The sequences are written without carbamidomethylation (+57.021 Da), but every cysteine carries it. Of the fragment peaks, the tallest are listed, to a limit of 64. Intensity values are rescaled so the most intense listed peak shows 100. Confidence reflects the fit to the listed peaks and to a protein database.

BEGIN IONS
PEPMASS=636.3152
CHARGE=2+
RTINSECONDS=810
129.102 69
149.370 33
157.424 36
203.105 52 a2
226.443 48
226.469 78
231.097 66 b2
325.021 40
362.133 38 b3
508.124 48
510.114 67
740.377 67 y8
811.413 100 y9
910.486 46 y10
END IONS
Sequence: TEMVAGHGGLSGR (0.90)
Chemical formula: C51H86N18O18S
Bonds covered: 4 of 12
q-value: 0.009
Precursor neutral mass: 1270.616 Da

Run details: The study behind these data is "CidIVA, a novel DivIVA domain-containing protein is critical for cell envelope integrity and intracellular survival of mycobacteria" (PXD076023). Sample conditions: organism: Mycobacterium smegmatis; material: cell lysate immunoprecipitate; treatment: anti-FLAG pull-down; time: 12 h growth. Proteins were proteolysed with trypsin. MS/MS on orbitrap, fragmentation by HCD.